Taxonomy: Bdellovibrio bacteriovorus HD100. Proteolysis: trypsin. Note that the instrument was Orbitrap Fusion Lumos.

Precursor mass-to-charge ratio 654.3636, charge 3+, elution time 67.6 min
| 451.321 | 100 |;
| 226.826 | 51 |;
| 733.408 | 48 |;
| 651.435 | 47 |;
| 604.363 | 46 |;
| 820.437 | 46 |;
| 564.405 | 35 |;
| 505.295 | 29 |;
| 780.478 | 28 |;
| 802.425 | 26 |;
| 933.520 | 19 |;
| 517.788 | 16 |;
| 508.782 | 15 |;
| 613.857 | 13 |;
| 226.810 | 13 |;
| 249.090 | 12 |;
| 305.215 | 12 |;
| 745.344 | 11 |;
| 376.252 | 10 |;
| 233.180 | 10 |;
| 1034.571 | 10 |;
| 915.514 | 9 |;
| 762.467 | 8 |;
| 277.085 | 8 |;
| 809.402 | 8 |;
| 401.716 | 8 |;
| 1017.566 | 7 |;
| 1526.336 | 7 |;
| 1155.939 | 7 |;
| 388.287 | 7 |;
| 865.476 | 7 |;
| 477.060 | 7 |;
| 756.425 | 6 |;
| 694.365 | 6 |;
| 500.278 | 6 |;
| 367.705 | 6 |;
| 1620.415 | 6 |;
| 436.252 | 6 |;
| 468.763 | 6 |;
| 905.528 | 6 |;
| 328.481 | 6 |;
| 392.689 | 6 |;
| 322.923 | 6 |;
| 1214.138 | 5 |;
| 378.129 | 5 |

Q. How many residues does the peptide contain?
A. Number of residues: 12.

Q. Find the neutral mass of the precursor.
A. Taking the proton mass 1.00728 off the m/z and then multiplying by 3 gives 1960.069 Da.

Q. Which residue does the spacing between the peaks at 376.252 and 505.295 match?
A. The observed gap, 129.043, agrees with the residue mass of glutamate (E), 129.043.

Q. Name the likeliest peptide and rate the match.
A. {"(tmtpro)-AEVESLTM(ox)ESLK(tmtpro)": "near certain"}

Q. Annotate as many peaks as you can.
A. 249.090 -> internal TM(ox), 277.085 -> internal M(ox)E, 305.215 -> tag ion, 376.252 -> b1+, 451.321 -> y1+, 505.295 -> b2+, 564.405 -> y2+, 604.363 -> b3+, 651.435 -> y3+, 733.408 -> b4+, 762.467 -> y4-H2O+, 780.478 -> y4+, 802.425 -> b5-H2O+, 820.437 -> b5+, 905.528 -> a6+, 915.514 -> b6-H2O+, 933.520 -> b6+, 1034.571 -> b7+

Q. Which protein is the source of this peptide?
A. Lipoate-protein ligase A (lplA, P60809), residues 216 to 227.